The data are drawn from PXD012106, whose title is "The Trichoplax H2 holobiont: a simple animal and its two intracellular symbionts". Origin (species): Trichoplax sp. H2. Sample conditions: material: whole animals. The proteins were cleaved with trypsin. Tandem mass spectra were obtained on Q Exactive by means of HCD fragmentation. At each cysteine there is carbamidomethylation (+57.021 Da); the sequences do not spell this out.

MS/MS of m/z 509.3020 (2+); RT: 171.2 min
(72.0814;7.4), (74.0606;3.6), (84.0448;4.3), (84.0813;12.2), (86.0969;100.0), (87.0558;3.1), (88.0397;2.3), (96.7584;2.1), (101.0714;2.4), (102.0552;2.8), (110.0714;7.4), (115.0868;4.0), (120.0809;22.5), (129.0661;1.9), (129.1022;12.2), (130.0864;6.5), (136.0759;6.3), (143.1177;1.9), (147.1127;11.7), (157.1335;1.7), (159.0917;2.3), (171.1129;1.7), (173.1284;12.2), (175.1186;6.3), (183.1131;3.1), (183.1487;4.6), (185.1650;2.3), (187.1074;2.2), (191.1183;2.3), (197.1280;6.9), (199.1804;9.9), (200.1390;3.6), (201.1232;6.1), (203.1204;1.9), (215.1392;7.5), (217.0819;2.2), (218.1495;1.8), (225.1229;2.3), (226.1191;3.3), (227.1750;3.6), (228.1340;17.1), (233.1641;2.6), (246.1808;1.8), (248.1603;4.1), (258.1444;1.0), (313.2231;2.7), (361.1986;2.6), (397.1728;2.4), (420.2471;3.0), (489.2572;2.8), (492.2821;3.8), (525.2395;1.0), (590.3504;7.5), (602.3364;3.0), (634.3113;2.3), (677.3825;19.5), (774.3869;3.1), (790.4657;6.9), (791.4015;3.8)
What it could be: {"GGLLSGLSSVK": "confident"}
Formula: C44H80N12O15
Calculated mass: 1016.5866 Da
Mass error: +2.8 ppm
Intensity explained: 65%
Source protein: WH1 domain-containing protein (TRIADDRAFT_57130, B3S0P9)
Residues: 302-312
Neutral mass: 1016.589 Da
Ions assigned:
  72.0814 imm. V
  84.0813 imm. K-NH3
  86.0969 imm. L/I
  87.0558 a2
  129.1022 y1-H2O
  130.0864 y1-NH3
  143.1177 internal GL-CO
  147.1127 y1
  171.1129 internal GL
  173.1284 internal LS-CO
  183.1131 internal LS-H2O
  187.1074 internal SV
  199.1804 internal LL-CO
  200.1390 a3
  201.1232 internal LS
  227.1750 internal LL
  228.1340 b3
  246.1808 y2
  258.1444 internal LSG
  420.2471 y4
  590.3504 y6
  677.3825 y7
  790.4657 y8